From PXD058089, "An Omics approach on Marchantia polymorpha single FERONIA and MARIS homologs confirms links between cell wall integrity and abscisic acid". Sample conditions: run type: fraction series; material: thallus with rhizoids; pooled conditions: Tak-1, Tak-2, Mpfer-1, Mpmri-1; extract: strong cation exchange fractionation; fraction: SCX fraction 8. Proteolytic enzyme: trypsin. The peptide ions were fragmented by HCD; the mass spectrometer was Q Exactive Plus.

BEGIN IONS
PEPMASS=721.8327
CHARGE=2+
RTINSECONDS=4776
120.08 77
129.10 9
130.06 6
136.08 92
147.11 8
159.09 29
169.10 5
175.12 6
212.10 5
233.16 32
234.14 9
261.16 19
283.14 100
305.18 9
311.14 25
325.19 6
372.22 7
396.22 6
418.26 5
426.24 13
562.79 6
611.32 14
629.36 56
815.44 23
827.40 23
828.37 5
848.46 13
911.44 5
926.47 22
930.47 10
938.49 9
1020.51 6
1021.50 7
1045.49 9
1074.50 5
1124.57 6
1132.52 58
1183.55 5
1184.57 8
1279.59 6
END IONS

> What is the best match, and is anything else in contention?
YFSDDWPNLASK, probability 99%

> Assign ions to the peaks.
120.08,immonium F
129.10,y1-H2O
136.08,immonium Y
147.11,y1
159.09,immonium W
212.10,int. PN
234.14,y2
283.14,a2
305.18,y3
311.14,b2
325.19,int. PNL
396.22,int. PNLA
418.26,y4
629.36,y6
815.44,y7
930.47,y8
1045.49,y9
1132.52,y10
1279.59,y11

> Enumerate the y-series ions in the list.
y1, y2, y3, y4, y6, y7, y8, y9, y10 and y11.

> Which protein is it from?
Coatomer subunit zeta (AXG93_3016s1040, A0A176WE36), residues 144 to 155 (not unique: other genes encoding it, 1).